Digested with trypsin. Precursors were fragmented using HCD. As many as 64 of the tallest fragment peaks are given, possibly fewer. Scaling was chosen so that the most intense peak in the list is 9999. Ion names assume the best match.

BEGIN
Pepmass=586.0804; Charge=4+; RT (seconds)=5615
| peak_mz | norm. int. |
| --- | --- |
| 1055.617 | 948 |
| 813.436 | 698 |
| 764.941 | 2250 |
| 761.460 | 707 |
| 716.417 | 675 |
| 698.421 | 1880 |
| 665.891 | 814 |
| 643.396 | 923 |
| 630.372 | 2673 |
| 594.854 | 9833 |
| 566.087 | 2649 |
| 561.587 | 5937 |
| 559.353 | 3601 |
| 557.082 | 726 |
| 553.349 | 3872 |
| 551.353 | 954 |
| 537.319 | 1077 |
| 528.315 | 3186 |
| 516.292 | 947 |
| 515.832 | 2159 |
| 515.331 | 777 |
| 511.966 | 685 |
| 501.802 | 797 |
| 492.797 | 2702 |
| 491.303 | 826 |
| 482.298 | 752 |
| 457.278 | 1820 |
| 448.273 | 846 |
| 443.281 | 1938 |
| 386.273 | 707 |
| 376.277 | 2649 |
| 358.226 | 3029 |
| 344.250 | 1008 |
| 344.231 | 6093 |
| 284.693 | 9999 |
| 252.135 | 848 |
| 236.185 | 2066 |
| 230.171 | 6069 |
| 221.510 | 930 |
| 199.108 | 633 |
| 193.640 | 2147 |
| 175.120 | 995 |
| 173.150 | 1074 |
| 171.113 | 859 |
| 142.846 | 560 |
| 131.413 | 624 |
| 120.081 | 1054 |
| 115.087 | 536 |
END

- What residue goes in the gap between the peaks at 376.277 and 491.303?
  Subtraction gives 115.026, which matches the residue mass of aspartate (D) (115.027).

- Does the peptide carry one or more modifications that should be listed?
  Yep: a TMT 6/10/11-plex tag on the N-terminus, phosphorylation on S3, a TMT 6/10/11-plex tag on K11 and a TMT 6/10/11-plex tag on K14.

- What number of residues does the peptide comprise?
  A total of 14 residues.

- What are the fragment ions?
  120.08 -> imm(F); 171.11 -> internal PT-28; 193.64 -> b1(2+); 199.11 -> internal PT; 230.17 -> cleaved tag; 284.69 -> b3-98(2+); 358.23 -> b4-98(2+); 376.28 -> y1; 386.27 -> b1; 457.28 -> b6-98(2+); 482.30 -> y4(2+); 491.30 -> y2; 492.80 -> b7-98(2+); 528.32 -> b8-98(2+); 537.32 -> y5-18(2+); 561.59 -> precursor-98(4+); 594.85 -> y6(2+); 630.37 -> y7(2+); 665.89 -> y8(2+); 716.42 -> y9(2+); 764.94 -> y10(2+); 813.44 -> internal PQK[TMT6plex]DD; 1055.62 -> b8-98

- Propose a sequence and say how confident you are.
  [TMT6plex]-RIS[Phospho]FPTAAPQK[TMT6plex]DDK[TMT6plex]
Confidence: near certain, 99%

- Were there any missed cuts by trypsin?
  2; cleavage was missed after R1 and K11.

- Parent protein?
  Protein unc-13 homolog A (Unc13a, Q4KUS2), residues 383 to 396.

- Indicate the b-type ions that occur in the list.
  b1.